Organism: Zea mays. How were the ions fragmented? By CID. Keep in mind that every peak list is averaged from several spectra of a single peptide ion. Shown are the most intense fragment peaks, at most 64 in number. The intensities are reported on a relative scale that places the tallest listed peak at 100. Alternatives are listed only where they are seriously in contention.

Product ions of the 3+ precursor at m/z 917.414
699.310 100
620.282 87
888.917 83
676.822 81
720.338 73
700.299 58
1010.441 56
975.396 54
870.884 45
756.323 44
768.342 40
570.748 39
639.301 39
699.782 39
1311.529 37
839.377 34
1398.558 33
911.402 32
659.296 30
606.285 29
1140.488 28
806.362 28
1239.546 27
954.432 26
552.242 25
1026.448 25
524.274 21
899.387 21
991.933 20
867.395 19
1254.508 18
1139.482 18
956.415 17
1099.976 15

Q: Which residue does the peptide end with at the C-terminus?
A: It is arginine (R).

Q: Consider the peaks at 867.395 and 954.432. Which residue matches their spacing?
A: The gap is 87.037, which matches serine (S), residue mass 87.032.

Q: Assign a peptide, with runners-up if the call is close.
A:
1) SNHNVFPASEGVLSGDEGNAEDSYVR [high, 99%]

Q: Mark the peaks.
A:
- y(4), 524.274
- y(5), 639.301
- y(6), 768.342
- y(7), 839.377
- y(9), 1010.441
- y(10), 1139.482
- y(11), 1254.508
- y(12), 1311.529
- y(13), 1398.558
- y(13) 2+, 699.782
- y(14) 2+, 756.323
- y(20) 2+, 1026.448
- y(21) 2+, 1099.976
- b(5), 552.242
- b(6), 699.310
- b(8), 867.395
- b(9), 954.432
- b(11), 1140.488
- b(11) 2+, 570.748
- b(12), 1239.546
- b(12) 2+, 620.282
- b(13) 2+, 676.822
- b(14) 2+, 720.338
- b(16) 2+, 806.362
- b(17) 2+, 870.884
- b(18) 2+, 899.387
- b(19) 2+, 956.415
- b(20) 2+, 991.933
- precursor-H2O 3+, 911.402

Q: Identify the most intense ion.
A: The peak at m/z 699.310 is assigned to b(6), which represents the first 6 residues (SNHNVF), charge 1+.

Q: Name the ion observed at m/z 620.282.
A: The peak at m/z 620.282 is assigned to b(12) 2+, which represents the first 12 residues (SNHNVFPASEGV), charge 2+.

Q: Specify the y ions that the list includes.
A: y4, y5, y6, y7, y9, y10, y11, y12, y13, y14, y20 and y21.